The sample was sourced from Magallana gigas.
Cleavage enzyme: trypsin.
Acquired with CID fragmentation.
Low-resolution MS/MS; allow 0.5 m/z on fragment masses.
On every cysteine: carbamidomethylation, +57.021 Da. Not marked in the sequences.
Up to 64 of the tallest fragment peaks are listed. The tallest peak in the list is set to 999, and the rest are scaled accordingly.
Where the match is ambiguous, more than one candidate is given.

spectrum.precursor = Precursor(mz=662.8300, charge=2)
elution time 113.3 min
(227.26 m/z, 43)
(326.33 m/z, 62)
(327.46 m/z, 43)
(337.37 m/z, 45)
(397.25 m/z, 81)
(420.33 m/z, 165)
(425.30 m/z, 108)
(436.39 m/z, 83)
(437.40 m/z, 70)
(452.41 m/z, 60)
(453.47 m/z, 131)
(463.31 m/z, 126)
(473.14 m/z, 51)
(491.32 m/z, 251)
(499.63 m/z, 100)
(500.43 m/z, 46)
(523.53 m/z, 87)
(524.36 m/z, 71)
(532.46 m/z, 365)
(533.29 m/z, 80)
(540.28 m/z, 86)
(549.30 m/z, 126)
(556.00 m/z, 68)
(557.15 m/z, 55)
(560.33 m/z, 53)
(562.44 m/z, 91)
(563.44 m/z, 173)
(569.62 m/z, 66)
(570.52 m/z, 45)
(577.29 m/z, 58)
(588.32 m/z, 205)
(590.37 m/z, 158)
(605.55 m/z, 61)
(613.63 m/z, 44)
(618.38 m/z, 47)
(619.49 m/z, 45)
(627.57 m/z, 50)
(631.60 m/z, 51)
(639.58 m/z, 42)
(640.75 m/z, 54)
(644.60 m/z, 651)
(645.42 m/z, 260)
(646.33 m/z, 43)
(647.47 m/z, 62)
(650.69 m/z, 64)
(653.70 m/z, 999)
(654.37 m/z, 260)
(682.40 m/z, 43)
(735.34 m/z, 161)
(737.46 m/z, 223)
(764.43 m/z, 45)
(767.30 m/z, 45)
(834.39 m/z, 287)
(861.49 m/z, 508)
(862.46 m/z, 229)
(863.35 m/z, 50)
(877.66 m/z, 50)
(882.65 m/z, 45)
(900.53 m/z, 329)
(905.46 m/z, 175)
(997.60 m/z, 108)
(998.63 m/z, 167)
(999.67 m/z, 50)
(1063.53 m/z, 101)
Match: [Gln->pyro-Glu]-QEAIYFVAGTSR, probability 99%
Molecular formula: C60H89N15O19
Theoretical neutral mass: 1323.6459 Da
Error: -0.4 ppm
Explained intensity: 38%
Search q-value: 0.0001
Neutral mass: 1323.645 Da
Annotated peaks: a4 at 397.25, y4 at 420.33, b4 at 425.30, y5 at 491.32, a5 at 560.33, b5 at 588.32, y6 at 590.37, precursor-H2O 2+ at 653.70, b6 at 735.34, y7 at 737.46, b7 at 834.39, y8 at 900.53, b8 at 905.46, b10 at 1063.53